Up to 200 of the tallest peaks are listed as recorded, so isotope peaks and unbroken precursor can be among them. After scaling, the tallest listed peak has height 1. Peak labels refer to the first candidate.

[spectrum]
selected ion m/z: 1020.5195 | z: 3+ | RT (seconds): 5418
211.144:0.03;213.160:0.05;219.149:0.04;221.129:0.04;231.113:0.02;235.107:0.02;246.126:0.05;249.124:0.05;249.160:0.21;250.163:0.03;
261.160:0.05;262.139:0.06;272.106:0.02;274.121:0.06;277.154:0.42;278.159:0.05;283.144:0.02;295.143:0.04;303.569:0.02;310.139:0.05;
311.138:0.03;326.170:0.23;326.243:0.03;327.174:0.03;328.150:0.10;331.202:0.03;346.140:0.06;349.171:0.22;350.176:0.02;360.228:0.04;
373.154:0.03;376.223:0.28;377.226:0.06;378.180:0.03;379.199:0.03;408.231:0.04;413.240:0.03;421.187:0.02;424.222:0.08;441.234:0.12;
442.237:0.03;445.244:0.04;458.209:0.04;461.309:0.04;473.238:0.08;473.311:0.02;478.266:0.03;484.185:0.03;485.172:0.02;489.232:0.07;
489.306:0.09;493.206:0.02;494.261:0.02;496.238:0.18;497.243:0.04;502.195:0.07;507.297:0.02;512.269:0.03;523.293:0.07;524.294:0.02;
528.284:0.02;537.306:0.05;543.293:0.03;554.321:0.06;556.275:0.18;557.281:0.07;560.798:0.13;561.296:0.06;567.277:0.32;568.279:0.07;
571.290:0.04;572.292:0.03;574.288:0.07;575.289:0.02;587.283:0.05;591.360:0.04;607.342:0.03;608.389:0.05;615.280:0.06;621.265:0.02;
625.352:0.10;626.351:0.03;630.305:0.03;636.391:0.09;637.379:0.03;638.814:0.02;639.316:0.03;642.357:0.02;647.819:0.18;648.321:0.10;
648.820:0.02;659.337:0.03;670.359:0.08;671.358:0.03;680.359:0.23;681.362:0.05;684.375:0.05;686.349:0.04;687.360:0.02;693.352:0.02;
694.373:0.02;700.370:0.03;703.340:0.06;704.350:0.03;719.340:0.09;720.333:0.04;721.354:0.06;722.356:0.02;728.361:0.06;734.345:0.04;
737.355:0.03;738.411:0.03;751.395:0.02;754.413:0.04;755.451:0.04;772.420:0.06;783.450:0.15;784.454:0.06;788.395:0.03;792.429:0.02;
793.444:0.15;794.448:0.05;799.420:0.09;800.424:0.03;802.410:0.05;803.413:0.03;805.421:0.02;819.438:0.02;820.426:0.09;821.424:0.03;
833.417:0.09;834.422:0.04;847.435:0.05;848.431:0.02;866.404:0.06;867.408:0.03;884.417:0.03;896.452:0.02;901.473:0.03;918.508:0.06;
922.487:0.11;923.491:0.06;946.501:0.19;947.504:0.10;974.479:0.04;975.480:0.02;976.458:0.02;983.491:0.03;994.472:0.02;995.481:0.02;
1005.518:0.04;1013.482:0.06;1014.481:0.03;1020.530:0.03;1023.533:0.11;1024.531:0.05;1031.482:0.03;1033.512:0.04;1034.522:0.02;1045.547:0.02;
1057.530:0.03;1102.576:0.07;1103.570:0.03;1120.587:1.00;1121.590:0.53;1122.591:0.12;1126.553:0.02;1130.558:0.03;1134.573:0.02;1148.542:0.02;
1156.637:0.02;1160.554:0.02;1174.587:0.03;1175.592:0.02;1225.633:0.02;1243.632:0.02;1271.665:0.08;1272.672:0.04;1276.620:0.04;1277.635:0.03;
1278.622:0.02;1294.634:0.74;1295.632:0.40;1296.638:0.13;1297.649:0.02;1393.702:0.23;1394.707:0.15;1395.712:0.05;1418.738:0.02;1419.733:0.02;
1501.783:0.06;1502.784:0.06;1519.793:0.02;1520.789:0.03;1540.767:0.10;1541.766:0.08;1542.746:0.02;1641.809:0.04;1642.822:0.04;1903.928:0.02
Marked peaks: 211.14 -> internal PL, 213.16 -> internal LV, 221.13 -> internal FT-CO, 231.11 -> internal FT-H2O, 235.11 -> internal FS, 246.13 -> internal VC(pam)-CO, 249.12 -> internal FT, 249.16 -> a2, 250.16 -> a2 isotope, 261.16 -> internal LF, 262.14 -> y2, 272.11 -> internal C(pam)P, 274.12 -> internal VC(pam), 277.15 -> b2, 278.16 -> b2 isotope, 283.14 -> internal FY-CO, 295.14 -> internal FF, 310.14 -> internal PTE-H2O, 311.14 -> internal FY, 326.17 -> internal PLD, 326.24 -> internal LVL, 327.17 -> internal PLD isotope, 328.15 -> internal PTE, 349.17 -> y3, 350.18 -> y3 isotope, 360.23 -> internal VLF, 373.15 -> internal C(pam)PT, 376.22 -> b3, 377.23 -> b3 isotope, 421.19 -> internal FVC(pam), 441.23 -> internal PTEI, 442.24 -> internal PTEI isotope, 458.21 -> internal FFY, 461.31 -> a4, 473.24 -> internal PLDF, 473.31 -> internal LVLF, 489.23 -> internal YPLD, 489.31 -> b4, 496.24 -> y4, 497.24 -> y4 isotope, 502.20 -> internal C(pam)PTE, 507.30 -> internal VLFF, 512.27 -> y9++, 554.32 -> internal PTEII, 560.80 -> y10++, 561.30 -> y10++ isotope, 567.28 -> y5, 568.28 -> y5 isotope, 571.29 -> internal LFFY, 572.29 -> internal LFFY isotope, 574.29 -> internal PLDFT, 575.29 -> internal PLDFT isotope, 625.35 -> internal PTEIIA, 626.35 -> internal PTEIIA isotope, 638.81 -> y11-H2O++, 639.32 -> y11-H2O++ isotope, 647.82 -> y11++, 648.32 -> y11++ isotope, 648.82 -> y11++ 2nd isotope, 680.36 -> y6, 681.36 -> y6 isotope, 721.35 -> internal PLDFTF, 722.36 -> internal PLDFTF isotope, 755.45 -> a6, 783.45 -> b6, 784.45 -> b6 isotope, 793.44 -> y7, 794.45 -> y7 isotope, 918.51 -> a7, 922.49 -> y8, 923.49 -> y8 isotope, 946.50 -> b7, 947.50 -> b7 isotope, 1005.52 -> y9-H2O, 1023.53 -> y9, 1024.53 -> y9 isotope, 1057.53 -> y18++, 1102.58 -> y10-H2O, 1103.57 -> y10-H2O isotope, 1120.59 -> y10, 1121.59 -> y10 isotope, 1122.59 -> y10 2nd isotope, 1156.64 -> b9, 1271.67 -> b10, 1272.67 -> b10 isotope, 1276.62 -> y11-H2O, 1294.63 -> y11, 1295.63 -> y11 isotope, 1296.64 -> y11 2nd isotope, 1297.65 -> y11 3rd isotope, 1393.70 -> y12, 1394.71 -> y12 isotope, 1395.71 -> y12 2nd isotope, 1418.74 -> b11, 1419.73 -> b11 isotope, 1501.78 -> b12-H2O, 1502.78 -> b12-H2O isotope, 1519.79 -> b12, 1520.79 -> b12 isotope, 1540.77 -> y13, 1541.77 -> y13 isotope, 1641.81 -> y14, 1642.82 -> y14 isotope
What it could be:
- YLVLFFYPLDFTFVC(pam)PTEIIAFSDK, high
Chemical formula: C152H215N27O38S | Theoretical neutral mass: 3058.5442 Da | Bond coverage: 20 of 24 | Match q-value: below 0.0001 | From protein: Thioredoxin-dependent peroxide reductase, mitochondrial (PRDX3, P35705) | Species: Bos taurus

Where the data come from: Sampled organism(s): Bos taurus. Experimental condition: strain: German Holstein; material: kidney cortex and medulla; medium: total mixed ration, 15% crude protein. The proteins underwent trypsin digestion. Measurements were performed with Q Exactive HF as the instrument.